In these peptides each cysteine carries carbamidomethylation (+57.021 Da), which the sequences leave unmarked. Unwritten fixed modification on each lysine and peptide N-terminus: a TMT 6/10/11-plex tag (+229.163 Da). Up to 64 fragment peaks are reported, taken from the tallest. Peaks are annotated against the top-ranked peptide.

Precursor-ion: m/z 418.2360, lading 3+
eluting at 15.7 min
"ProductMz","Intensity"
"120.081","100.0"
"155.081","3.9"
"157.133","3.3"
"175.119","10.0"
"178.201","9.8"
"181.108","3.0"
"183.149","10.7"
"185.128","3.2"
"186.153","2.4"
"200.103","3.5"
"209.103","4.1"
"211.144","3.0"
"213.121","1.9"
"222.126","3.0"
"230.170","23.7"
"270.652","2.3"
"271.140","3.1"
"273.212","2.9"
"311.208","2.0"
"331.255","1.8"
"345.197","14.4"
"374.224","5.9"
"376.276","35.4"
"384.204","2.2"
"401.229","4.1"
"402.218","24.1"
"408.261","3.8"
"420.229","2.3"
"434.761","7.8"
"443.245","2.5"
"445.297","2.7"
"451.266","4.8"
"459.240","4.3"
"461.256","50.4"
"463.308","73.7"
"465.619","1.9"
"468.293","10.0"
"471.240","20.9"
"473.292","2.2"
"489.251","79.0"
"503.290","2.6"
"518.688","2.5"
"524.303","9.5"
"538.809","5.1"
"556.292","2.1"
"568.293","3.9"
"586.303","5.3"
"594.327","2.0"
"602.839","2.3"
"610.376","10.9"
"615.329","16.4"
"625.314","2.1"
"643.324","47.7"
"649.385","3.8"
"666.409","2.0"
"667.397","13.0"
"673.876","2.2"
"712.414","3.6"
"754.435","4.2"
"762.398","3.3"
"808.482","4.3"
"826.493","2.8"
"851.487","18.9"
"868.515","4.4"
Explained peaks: y1 (376.276); y2 (463.308); y3 (610.376); y4 (667.397); y6 (851.487); b1 (345.197); b2 (402.218); b3 (489.251); b4 (586.303); b5 (643.324); y2-H2O (445.297); y4-H2O (649.385); b2-H2O (384.204); b3-H2O (471.240); b4-H2O (568.293); b5-H2O (625.314); a2 (374.224); a3 (461.256); a5 (615.329); int. PG (155.081); imm F (120.081); intact tag (230.170)
ID: DGSPGFSK, probability 0.99
Calculated monoisotopic mass: 1251.6865 Da
Precursor mass error: -0.3 ppm
Cleavages seen: 7 of 7
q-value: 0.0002
Protein's organism: Mus musculus

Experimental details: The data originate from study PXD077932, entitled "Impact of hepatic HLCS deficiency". The sample was prepared from Mus musculus. Conditions of this sample: run type: fraction series; material: liver; genotype: Hlcs floxed; time: 24 h fasted; tmt mix: eGFP-injected control and iCre-injected Hlcs liver knockout; fraction: 1. The protein sample was treated with trypsin for digestion. For these measurements the instrument was Orbitrap Fusion Lumos and fragmentation was done by HCD.